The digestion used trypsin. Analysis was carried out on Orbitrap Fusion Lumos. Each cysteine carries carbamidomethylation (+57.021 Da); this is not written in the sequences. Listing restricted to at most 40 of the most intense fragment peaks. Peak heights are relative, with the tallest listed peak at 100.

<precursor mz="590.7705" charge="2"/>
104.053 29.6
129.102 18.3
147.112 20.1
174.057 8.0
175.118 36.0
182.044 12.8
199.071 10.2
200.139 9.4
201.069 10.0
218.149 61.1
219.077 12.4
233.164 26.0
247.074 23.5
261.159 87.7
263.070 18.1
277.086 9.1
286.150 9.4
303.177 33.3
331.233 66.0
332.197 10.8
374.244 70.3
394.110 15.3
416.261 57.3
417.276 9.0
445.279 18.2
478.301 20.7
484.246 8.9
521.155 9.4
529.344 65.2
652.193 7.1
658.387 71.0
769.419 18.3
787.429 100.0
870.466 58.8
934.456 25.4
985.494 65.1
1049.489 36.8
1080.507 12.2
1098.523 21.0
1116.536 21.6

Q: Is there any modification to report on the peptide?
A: Yes, report oxidation on M3.

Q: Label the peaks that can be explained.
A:
| m/z | ion |
|---|---|
| 104.053 | imm. M |
| 175.118 | y_1 |
| 219.077 | a_2 |
| 247.074 | b_2 |
| 263.070 | DM[Oxidation] internal |
| 277.086 | M[Oxidation]E internal |
| 286.150 | y_2-17 |
| 303.177 | y_2 |
| 394.110 | b_3 |
| 416.261 | y_3 |
| 521.155 | DM[Oxidation]EE internal |
| 529.344 | y_4 |
| 652.193 | b_5 |
| 658.387 | y_5 |
| 769.419 | y_6-18 |
| 787.429 | y_6 |
| 870.466 | y_7-64 |
| 934.456 | y_7 |
| 985.494 | y_8-64 |
| 1049.489 | y_8 |

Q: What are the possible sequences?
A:
1. MDM[Oxidation]EEIIQR, 0.99